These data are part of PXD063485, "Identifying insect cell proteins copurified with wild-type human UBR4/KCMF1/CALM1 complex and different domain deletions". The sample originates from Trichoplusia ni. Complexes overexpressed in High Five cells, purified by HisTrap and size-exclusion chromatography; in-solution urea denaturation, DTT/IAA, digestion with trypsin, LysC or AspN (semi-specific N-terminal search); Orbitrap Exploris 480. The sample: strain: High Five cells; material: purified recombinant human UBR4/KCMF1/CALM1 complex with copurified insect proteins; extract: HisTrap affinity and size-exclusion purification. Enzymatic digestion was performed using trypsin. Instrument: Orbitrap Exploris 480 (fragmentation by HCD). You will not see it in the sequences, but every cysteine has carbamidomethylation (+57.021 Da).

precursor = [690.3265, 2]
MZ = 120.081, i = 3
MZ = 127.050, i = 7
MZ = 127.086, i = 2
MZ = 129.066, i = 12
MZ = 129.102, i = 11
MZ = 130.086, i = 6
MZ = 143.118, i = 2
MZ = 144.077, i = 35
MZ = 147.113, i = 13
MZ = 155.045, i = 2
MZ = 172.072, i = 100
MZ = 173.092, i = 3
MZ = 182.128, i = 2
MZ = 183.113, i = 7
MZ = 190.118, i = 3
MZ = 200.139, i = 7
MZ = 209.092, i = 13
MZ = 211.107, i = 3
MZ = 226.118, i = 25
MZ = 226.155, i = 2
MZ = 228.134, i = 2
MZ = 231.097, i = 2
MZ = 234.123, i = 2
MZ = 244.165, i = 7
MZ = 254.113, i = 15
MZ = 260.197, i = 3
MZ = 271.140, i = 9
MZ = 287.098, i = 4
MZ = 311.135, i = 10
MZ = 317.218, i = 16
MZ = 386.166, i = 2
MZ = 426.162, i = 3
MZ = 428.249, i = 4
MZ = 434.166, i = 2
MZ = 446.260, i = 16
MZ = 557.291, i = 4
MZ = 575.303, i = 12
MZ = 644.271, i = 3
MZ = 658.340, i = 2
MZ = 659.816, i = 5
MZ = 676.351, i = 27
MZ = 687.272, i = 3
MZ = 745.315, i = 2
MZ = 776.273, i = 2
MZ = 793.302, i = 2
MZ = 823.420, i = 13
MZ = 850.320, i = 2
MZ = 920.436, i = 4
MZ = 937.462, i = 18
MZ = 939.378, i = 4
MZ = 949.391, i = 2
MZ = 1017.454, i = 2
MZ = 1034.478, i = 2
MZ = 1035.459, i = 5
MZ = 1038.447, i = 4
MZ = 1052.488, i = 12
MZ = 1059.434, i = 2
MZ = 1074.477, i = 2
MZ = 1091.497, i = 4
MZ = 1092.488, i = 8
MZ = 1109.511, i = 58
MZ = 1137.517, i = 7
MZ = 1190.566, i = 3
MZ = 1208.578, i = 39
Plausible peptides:
- (carb)-QVGDNFTEEGLK [weak, 50%]
- none of these [weak, 50%]
Neutral mass: 1378.638 Da
Assigned peaks: 172.07 [b1]; 1109.51 [y10]; 1208.58 [y11]; 144.08 [a1]; 676.35 [y6]; 937.46 [y8]; 317.22 [y3]; 446.26 [y4]; 254.11 [b2-NH3]; 823.42 [y7]; 147.11 [y1]; 575.30 [y5]; 1052.49 [y9]; 129.10 [y1-H2O]; 311.14 [b3-NH3]; 271.14 [b2]; 1092.49 [y10-NH3]; 130.09 [y1-NH3]; 1035.46 [y9-NH3]; 920.44 [y8-NH3]; 428.25 [y4-H2O]; 1091.50 [y10-H2O]; 287.10 [int GDN]; 557.29 [y5-H2O]; 260.20 [y2]; 120.08 [imm. F]; 1190.57 [y11-H2O]; 426.16 [b4-NH3]; 687.27 [b6-NH3]; 434.17 [int GDNF]; 231.10 [int TE]; 386.17 [int VGDN]; 658.34 [y6-H2O]; 1034.48 [y9-H2O]